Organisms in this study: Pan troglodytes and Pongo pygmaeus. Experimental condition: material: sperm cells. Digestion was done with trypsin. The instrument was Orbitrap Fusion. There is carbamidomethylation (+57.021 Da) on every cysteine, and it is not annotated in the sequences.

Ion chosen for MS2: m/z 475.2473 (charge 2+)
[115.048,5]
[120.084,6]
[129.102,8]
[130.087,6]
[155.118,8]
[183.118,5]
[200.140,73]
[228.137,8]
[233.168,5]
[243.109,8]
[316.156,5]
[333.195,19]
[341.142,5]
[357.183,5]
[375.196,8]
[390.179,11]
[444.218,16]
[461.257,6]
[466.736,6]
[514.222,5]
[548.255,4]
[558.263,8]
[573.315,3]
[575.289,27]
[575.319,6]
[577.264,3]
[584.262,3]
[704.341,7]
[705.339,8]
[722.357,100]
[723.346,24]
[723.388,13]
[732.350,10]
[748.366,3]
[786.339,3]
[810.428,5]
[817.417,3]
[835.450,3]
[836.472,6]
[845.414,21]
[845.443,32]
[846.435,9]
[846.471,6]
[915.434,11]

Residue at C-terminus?
Lysine (K)

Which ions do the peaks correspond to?
333.195	y2 +WK
461.257	y3 +Q
575.289	y4 +N
722.357	y5 +F
835.450	y6 +L
228.137	b2 +NL
375.196	b3 +F
129.102	y1-H2O
130.087	y1-NH3
444.218	y3-NH3
558.263	y4-NH3
705.339	y5-NH3
200.140	a2
466.736	precursor-NH3 2+
243.109	internal NQ
390.179	internal FNQ
120.084	immonium F

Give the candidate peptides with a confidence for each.
NLFNQWK (confident)

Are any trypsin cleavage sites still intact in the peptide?
No missed cleavages.